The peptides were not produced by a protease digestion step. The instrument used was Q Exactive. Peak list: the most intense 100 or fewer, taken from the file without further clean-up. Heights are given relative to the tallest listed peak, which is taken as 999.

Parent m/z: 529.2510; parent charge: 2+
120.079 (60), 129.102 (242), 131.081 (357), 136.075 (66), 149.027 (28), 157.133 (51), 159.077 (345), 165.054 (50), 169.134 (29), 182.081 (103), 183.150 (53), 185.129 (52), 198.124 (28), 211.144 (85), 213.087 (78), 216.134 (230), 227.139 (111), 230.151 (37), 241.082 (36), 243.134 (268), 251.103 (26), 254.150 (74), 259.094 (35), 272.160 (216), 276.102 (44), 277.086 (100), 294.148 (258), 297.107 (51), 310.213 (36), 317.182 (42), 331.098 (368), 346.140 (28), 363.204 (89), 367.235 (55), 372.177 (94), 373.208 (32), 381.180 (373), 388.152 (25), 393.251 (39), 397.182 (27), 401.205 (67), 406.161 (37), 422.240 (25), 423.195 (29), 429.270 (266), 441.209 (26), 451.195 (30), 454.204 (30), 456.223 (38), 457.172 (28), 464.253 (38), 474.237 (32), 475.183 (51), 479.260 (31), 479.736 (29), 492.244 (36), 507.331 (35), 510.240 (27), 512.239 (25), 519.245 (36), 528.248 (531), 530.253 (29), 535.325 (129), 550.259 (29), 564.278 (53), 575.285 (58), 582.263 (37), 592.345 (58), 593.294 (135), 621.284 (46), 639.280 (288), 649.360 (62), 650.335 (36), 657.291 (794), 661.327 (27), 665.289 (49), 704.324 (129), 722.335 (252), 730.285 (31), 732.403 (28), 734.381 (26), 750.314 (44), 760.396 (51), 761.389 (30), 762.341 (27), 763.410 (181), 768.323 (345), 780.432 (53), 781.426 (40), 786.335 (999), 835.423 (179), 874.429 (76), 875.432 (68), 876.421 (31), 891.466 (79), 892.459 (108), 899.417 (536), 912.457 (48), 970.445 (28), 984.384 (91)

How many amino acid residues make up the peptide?
It contains 9 residues.

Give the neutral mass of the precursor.
It comes to 1056.487 Da, via (m/z − 1.00728) × 2.

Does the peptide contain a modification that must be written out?
Reportable modification: yes; oxidation on M9.

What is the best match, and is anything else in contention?
SALEEFSKM(ox), probability 99%

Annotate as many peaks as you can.
imm. F = 120.079, a2 = 131.081, internal-AL-28 = 157.133, b2 = 159.077, internal-AL = 185.129, internal-SK-18 = 198.124, internal-SK = 216.134, y2-64 = 230.151, internal-EE-18 = 241.082, internal-LE = 243.134, b3-18 = 254.150, internal-EE = 259.094, b3 = 272.160, y2 = 294.148, y3-64 = 317.182, internal-FSK = 363.204, internal-LEE = 372.177, a4 = 373.208, y3 = 381.180, internal-EEF-18 = 388.152, b4 = 401.205, internal-EEF = 406.161, y7-18^2+ = 441.209, y4-64 = 464.253, internal-EFSK = 492.244, y4-18 = 510.240, b5-18 = 512.239, internal-LEEF = 519.245, y5-64 = 593.294, y5-18 = 639.280, y5 = 657.291, y6-64 = 722.335, y6-18 = 768.323, y6 = 786.335, y7-64 = 835.423, b8-18 = 874.429, b8-18 isotope = 875.432, y7 = 899.417, y8 = 970.445